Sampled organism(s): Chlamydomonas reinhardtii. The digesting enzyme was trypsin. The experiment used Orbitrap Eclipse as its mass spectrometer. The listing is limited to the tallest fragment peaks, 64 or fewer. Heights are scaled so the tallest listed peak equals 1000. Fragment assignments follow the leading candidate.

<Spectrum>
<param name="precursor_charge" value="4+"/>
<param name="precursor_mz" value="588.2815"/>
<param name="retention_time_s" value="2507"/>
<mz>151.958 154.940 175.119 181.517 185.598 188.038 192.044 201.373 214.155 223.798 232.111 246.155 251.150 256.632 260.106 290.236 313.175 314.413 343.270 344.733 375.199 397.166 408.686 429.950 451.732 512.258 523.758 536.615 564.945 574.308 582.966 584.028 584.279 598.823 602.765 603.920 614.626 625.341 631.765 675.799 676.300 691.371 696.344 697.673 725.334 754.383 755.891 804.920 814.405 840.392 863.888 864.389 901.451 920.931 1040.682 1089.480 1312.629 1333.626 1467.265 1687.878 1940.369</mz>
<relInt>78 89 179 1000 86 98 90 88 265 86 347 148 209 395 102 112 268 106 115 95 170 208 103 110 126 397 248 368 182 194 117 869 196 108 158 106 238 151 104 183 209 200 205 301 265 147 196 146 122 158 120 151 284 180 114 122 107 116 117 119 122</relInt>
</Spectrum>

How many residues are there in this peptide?
19 residues long.

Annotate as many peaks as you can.
175.12  y1
232.11  a2
246.16  y2
251.15  HL internal
256.63  y4++
260.11  b2
313.18  y5++
375.20  y3
397.17  b3
512.26  y4
584.03  parent-NH3++++
584.28  parent-NH3++++ isotope
625.34  y5
675.80  b11++
676.30  b11++ isotope
697.67  y17+++
725.33  b12++
754.38  y6
863.89  y14-NH3++
864.39  y14-NH3++ isotope
901.45  y7
920.93  y15++

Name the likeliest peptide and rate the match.
  C(cam)VHLPTDHDQFVFELHEAR (0.99)

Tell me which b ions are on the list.
b2, b3, b11 and b12.